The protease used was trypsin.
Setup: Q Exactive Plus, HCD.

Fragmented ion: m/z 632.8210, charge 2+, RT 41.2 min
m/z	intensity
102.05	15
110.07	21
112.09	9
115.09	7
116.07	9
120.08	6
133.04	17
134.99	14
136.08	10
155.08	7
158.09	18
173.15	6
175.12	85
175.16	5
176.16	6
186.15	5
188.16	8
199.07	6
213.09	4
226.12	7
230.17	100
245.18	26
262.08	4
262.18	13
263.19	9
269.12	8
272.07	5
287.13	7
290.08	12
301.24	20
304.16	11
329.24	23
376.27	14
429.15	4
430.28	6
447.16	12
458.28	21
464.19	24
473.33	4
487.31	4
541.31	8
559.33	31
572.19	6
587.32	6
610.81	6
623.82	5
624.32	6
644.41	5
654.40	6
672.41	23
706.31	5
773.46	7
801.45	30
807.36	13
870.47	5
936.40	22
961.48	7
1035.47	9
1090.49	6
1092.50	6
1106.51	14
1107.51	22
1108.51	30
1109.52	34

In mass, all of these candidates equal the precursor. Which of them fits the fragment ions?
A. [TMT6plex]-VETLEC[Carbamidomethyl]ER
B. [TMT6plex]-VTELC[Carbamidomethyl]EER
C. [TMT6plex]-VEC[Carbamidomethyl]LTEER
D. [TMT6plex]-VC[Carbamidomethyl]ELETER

Option A. b and y ion matches: 12 for A, 9 for B, 7 for C and 5 for D.

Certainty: 99%
Marked peaks: 102.05 = imm. E | 112.09 = imm. R-NH3 | 133.04 = imm. C(cam) | 158.09 = y1-NH3 | 175.12 = y1 | 230.17 = whole tag | 262.08 = int. EC[Carbamidomethyl]-CO | 272.07 = int. EC[Carbamidomethyl]-H2O | 287.13 = y2-NH3 | 290.08 = int. EC[Carbamidomethyl] | 301.24 = a1 | 304.16 = y2 | 329.24 = b1 | 430.28 = a2 | 447.16 = y3-NH3 | 458.28 = b2 | 464.19 = y3 | 541.31 = b3-H2O | 559.33 = b3 | 623.82 = prec-H2O^2 | 624.32 = prec-H2O^2 isotope | 644.41 = a4 | 654.40 = b4-H2O | 672.41 = b4 | 706.31 = y5 | 773.46 = a5 | 801.45 = b5 | 807.36 = y6 | 936.40 = y7 | 961.48 = b6